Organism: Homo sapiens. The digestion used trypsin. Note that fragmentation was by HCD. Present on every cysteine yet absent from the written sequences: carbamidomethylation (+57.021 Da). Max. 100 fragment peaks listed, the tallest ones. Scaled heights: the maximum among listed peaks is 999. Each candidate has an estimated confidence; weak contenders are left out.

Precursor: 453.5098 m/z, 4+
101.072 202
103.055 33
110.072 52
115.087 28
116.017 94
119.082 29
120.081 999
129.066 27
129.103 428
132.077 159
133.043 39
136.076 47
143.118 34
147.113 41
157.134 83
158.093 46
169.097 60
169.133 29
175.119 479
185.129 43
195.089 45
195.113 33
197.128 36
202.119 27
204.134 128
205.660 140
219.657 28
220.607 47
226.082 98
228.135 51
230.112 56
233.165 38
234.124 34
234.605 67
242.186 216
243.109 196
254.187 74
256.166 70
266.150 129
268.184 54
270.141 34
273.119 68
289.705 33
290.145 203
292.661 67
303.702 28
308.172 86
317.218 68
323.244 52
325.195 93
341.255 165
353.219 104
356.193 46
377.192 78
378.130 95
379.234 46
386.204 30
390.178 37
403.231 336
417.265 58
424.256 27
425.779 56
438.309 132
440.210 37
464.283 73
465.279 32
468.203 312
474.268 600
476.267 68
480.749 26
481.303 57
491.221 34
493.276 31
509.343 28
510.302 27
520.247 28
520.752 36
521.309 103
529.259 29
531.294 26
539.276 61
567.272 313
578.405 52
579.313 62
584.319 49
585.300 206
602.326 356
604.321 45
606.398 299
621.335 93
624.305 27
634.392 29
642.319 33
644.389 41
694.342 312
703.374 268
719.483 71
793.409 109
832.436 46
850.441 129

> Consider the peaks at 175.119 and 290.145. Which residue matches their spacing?
They sit 115.026 apart, and that matches aspartate (D) (residue mass 115.027).

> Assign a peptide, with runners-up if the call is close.
LKVPPAINQFTQALDR
Est. probability: 99%
Also possible: none

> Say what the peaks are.
120.081 [imm. F], 474.268 [y4], 175.119 [y1], 602.326 [y5], 403.231 [y3], 606.398 [b6], 703.374 [y6], 242.186 [b2], 585.300 [y5-NH3], 290.145 [y2], 101.072 [imm. Q], 243.109 [int(NQ)], 341.255 [b3], 438.309 [b4], 850.441 [y7], 266.150 [int(PPA)], 621.335 [int(PPAINQ)], 157.134 [int(AI-CO)], 719.483 [b7], 273.119 [y2-NH3], 292.661 [y5-H2O²⁺], 169.097 [int(PA)], 417.265 [b8²⁺], 230.112 [int(TQ)], 268.184 [b5²⁺], 323.244 [b3-H2O], 578.405 [a6], 228.135 [int(IN)], 584.319 [y5-H2O], 832.436 [y7-H2O], 379.234 [int(PPAI)], 158.093 [y1-NH3], 356.193 [int(INQ)], 185.129 [int(AI)], 390.178 [int(NQF)], 197.128 [int(VP)], 195.113 [int(PP)], 493.276 [int(PPAIN)], 386.204 [y3-NH3], 169.133 [int(VP-CO)], 303.702 [b6²⁺], 219.657 [b4²⁺], 202.119 [y3²⁺], 480.749 [y8-H2O²⁺]

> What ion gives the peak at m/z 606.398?
The signal at m/z 606.398 is annotated b6: the first 6 residues (LKVPPA), charge 1+.

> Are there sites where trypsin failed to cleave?
1 left uncut: after K2.

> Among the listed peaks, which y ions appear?
y1, y2, y3, y4, y5, y6 and y7.